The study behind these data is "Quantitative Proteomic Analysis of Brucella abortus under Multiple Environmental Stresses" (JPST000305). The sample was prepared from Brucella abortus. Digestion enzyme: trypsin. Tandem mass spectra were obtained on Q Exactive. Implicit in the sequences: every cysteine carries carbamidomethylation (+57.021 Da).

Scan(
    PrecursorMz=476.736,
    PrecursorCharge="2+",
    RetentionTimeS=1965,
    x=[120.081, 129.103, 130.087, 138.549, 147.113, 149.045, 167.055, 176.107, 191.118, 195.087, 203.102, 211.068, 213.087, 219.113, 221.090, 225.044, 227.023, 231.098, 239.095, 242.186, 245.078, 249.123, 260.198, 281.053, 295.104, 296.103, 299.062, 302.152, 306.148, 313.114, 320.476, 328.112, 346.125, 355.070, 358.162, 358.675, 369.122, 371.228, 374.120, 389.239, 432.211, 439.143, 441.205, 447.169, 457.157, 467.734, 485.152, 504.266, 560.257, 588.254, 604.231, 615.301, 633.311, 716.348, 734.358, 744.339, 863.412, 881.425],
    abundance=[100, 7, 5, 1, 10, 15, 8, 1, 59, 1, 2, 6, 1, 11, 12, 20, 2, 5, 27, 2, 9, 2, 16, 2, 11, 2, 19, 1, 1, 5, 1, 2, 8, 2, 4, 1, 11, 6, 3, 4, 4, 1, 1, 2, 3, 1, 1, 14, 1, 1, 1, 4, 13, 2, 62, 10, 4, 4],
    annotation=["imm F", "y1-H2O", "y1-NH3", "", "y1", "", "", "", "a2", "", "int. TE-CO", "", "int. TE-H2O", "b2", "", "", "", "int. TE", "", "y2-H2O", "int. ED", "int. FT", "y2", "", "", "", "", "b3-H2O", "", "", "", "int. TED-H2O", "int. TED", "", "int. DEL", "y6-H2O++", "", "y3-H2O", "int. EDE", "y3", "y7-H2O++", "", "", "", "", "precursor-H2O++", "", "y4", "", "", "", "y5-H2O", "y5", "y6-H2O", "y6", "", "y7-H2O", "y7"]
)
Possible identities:
* AFTEDELK (0.99)
Chemical formula: C42H65N9O16
Matched intensity: 68%
Precursor neutral mass: 951.457 Da
Residues whose order the peaks leave open: none